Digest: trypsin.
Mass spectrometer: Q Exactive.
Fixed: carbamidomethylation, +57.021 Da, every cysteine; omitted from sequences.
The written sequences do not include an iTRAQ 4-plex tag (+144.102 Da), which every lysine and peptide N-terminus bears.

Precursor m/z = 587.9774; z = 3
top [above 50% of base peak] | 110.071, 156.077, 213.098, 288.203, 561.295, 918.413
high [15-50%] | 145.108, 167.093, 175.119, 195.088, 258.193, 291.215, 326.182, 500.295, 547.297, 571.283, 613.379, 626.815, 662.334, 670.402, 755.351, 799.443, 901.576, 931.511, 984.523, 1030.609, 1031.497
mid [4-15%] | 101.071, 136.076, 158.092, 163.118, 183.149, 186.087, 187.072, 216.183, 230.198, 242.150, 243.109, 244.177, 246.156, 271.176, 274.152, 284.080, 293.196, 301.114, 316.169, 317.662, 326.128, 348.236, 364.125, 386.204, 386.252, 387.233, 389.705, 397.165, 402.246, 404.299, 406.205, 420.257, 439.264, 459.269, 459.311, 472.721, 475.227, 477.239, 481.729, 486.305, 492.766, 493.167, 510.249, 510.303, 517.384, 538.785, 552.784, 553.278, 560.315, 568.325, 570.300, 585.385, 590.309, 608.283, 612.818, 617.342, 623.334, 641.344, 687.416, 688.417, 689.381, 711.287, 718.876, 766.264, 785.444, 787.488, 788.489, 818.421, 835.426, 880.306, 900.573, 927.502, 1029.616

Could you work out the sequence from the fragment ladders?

Given a precursor m/z of 587.9774 and a charge of 3+, the neutral mass equals 1760.910 Da.

The y-ion series, read from the C-terminus, with a start of 19.018 (water plus a proton):
y1 156.077: +137.059 = H
y2 213.098: +57.021 = G
y3 326.182: +113.084 = L/I
y4 439.264: +113.082 = L/I
y5 510.303: +71.039 = A
y6 641.344: +131.041 = M
y8 835.426: +194.082 = a gap that may be G + H (this step gives no order)
Last y ion to whole peptide (MH+): 926.49 = a gap of unknown composition

Stepping through the b ions from the N-terminus, beginning from a proton (1.007):
b1 258.193: +257.186 = L/I with the terminal +144.10
b2 386.252: +128.059 = Q
b3 500.295: +114.043 = N
b4 613.379: +113.084 = L/I
b5 670.402: +57.023 = G
b6 799.443: +129.041 = E
b7 927.502: +128.059 = Q
b8 984.523: +57.021 = G

The complement of y 641.344 lies 137.06 from b 984.523: H

Match = IQNIGEQGHMALLGH, mass (calc.) = 1760.911 Da. Caveat: nothing in these steps tells L from I.

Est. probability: 99%
Fragment matches:
m/z 101.071: Imm-Q
m/z 110.071: Imm-H
m/z 145.108: whole tag
m/z 156.077: y1
m/z 158.092: int QG-CO
m/z 186.087: int QG
m/z 187.072: int GE
m/z 195.088: y2-H2O
m/z 213.098: y2
m/z 230.198: a1
m/z 243.109: int QN
m/z 258.193: b1
m/z 316.169: int MAL
m/z 326.128: int GHM
m/z 326.182: y3
m/z 386.252: b2
m/z 389.705: y7++
m/z 397.165: int GHMA
m/z 439.264: y4
m/z 500.295: b3
m/z 510.303: y5
m/z 552.784: b9-NH3++
m/z 561.295: b9++
m/z 585.385: a4
m/z 613.379: b4
m/z 626.815: b10++
m/z 641.344: y6
m/z 662.334: b11++
m/z 670.402: b5
m/z 718.876: b12++
m/z 799.443: b6
m/z 835.426: y8
m/z 927.502: b7
m/z 984.523: b8